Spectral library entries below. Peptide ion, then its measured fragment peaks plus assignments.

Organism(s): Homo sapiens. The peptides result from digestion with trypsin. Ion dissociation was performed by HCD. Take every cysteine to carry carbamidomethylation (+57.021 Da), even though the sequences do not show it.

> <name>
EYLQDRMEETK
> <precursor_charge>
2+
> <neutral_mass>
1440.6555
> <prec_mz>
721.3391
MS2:
101.072 58 imm. Q
102.056 63 a1
110.072 61
111.036 32
111.607 27
129.103 536 y1-H2O
130.087 370 y1-NH3
136.076 192 imm. Y
147.113 516 y1
173.129 69
187.107 37
201.124 51
229.119 48
230.151 180 y2-H2O
243.398 33
247.108 205
248.161 949 y2
265.118 605 a2
275.104 157 b2-H2O
293.114 386 b2
359.193 132 y3-H2O
377.204 63 y3
388.188 61 b3-H2O
454.718 39 y7²⁺
505.692 57
506.247 49 y4
551.716 43
557.889 38
575.283 241 y9²⁺
637.287 49 y5
656.812 253 y10²⁺
691.316 42
695.301 36
699.334 49
703.319 63
712.331 999 parent-H2O²⁺
790.335 38
793.383 150 y6
902.410 56
908.409 145 y7
961.900 46
1019.456 48 y8-NH3
1036.467 228 y8
1065.469 173 b8
1066.454 72
1067.481 42
1149.554 231 y9
1166.510 52 a9
1176.495 164 b9-H2O
1194.503 407 b9
1195.521 237
1295.542 137 b10
1476.376 40
Reliability: 99%

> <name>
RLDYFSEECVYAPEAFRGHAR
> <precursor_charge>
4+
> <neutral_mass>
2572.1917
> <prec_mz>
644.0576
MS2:
102.055 196 imm. E
104.053 46
110.072 55 imm. H
120.081 196 imm. F
129.066 35
129.103 27
133.043 135 imm. C(cam)
133.127 24
136.076 155 imm. Y
137.117 54
141.102 18
143.118 31
155.127 23
159.092 34
171.113 29
175.090 32
175.119 69 y1
181.061 32
199.072 61 int SE-H2O
201.123 33
203.086 18
207.113 37
217.081 35 int SE
219.149 19
226.082 26
232.112 62 int CV-CO
241.081 30 int EE-H2O
243.135 20
259.092 36 int EE
260.107 32 int CV
263.140 21 int VY
272.071 18
310.104 18
328.114 26 int SEE-H2O
341.207 31
346.123 25 int SEE
347.517 42 y9³⁺
355.125 26
382.689 22 b6-H2O²⁺
385.219 84 b3
391.161 34
407.727 42 y7²⁺
409.170 29
421.778 18
440.237 20 y4
447.212 29 b7-H2O²⁺
509.795 48
512.261 63 y9-NH3²⁺
520.775 270 y9²⁺
543.320 19
547.776 25 y10-NH3²⁺
548.283 128 b4
555.252 18
555.752 18
556.293 297 y10²⁺
585.276 23
629.311 27 y11-NH3²⁺
634.304 27
637.823 999 y11²⁺
652.330 23
667.356 24 a5
667.823 31
687.358 328 y12²⁺
695.012 32
695.351 216 b5
695.670 23
701.349 28
734.033 20
754.395 20
755.377 19
764.371 99 b6-H2O
767.373 260 y13²⁺
767.874 283 y13²⁺ 13C
771.384 31
777.382 17
782.383 119 b6
799.475 21
800.398 23
804.380 17
814.401 19
822.889 31 y14-H2O²⁺
827.428 36
831.891 92 y14²⁺
842.548 92
867.401 49
883.430 42 a7
896.404 24
911.427 229 b7
930.451 19
939.932 20 y16²⁺
980.483 21
1005.463 24
1012.470 32 a8
1023.505 37 y9-NH3
1024.526 25
1040.470 182 b8
1109.491 118
1200.496 90 b9
1271.573 26 a10
1299.573 35 b10
Reliability: 99%

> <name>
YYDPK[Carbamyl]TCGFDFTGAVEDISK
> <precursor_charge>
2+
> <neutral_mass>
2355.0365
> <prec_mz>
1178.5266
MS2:
201.122 26 int IS
213.087 27 int DP
216.134 86 y2-H2O
224.139 60
226.154 236
230.113 63 int TGA
234.145 480 y2
241.165 26 int PK[Carbamyl]-CO
252.134 90
262.085 24 int TC
269.161 398 int PK[Carbamyl]
299.139 244 a2
309.190 28
327.132 101 b2
335.171 32
341.180 67
344.144 80 int VED
347.228 302 y3
349.149 32
352.198 98 int PK[Carbamyl]T-H2O
353.179 96
367.160 84
370.208 151 int PK[Carbamyl]T
384.187 144 int DPK[Carbamyl]
427.182 27
442.160 235 b3
462.256 353 y4
467.222 56
468.209 26
480.158 30 int CGFD
485.235 91 int DPK[Carbamyl]T
530.238 54 int PK[Carbamyl]TC
573.276 77
581.201 27
585.288 24
591.297 502 y5
690.365 296 y6
691.332 71
693.287 76 b5-NH3
710.311 80 b5
717.299 24
720.319 53
761.408 126 y7
763.837 30
768.346 71
794.330 78 b6-NH3
795.343 55
806.351 85
811.354 71 b6
818.424 462 y8
832.330 80
849.357 122
919.473 289 y9
927.434 88
927.941 126
928.430 102
936.446 999
939.363 28
940.426 57
948.934 62 y17-H2O²⁺
949.433 401 y17-NH3²⁺
954.385 86
957.948 681 y17²⁺
971.399 52 b7
993.960 27
994.460 71
998.437 47
998.964 26
1006.942 28 y18-NH3²⁺
1015.462 56 y18²⁺
1056.446 27
1066.541 391 y10
1132.475 26
1148.524 47
1149.506 24
1157.018 319
1159.456 29
1180.610 150
1181.143 52
1181.568 413 y11
1281.611 24
1282.603 26
1328.635 164 y12
1330.650 42
1385.655 513 y13
1410.640 31
1525.662 55
1528.670 127 y14-NH3
1545.685 545 y14
1548.711 30
1628.713 59 y15-H2O
1638.729 31
1646.738 695 y15
1723.764 26
1774.820 29
1798.909 76
1871.884 61
1873.860 27
1897.823 29
1898.881 55
Reliability: 90%
Lower-ranked matches: [Carbamyl]-YYDPKTCGFDFTGAVEDISK (5%)

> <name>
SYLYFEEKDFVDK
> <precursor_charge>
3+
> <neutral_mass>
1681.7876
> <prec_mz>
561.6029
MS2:
119.050 13
120.081 153 imm. F
129.102 95 y1-H2O
130.065 12
130.086 58 y1-NH3
136.076 461 imm. Y
147.113 79 y1
159.092 37
160.075 43
166.086 11
175.119 40
178.086 98
188.071 33
205.097 33
209.139 11
223.108 999 a2
226.118 13
229.137 12
233.164 13
237.134 11
240.134 13
241.154 40
244.129 13 y2-H2O
249.123 34 int FE-CO
249.159 245 int YL-CO
251.102 202 b2
256.128 24
260.196 10
262.118 16
262.140 96 y2
263.102 11 int DF
277.118 55 int FE
277.154 114 int YL
283.144 125 int YF-CO
285.134 27
311.139 53 int YF
361.206 30 y3
364.186 13 b3
398.217 27
406.160 13 int FEE
429.721 32
430.224 109
431.718 14 y7-H2O²⁺
440.178 23 int YFE
440.724 31 y7²⁺
484.207 12
496.243 34 y8-H2O²⁺
503.760 13
505.247 10 y8²⁺
508.277 65 y4
578.779 142 y9²⁺
605.296 24 y5-H2O
622.312 30
623.305 112 y5
649.286 14
660.310 153 y10²⁺
678.353 12
716.851 148 y11²⁺
721.376 39
722.379 73
730.363 25
751.396 61 y6
796.351 11
848.453 13
853.386 28
859.442 40
863.393 10
880.440 75 y7
895.425 23
925.417 11
926.429 23
991.475 29 y8-H2O
1009.485 94 y8
1010.472 85
1011.462 29
1059.485 15
1156.556 143 y9
1286.590 12
1319.600 14 y10
Reliability: 99%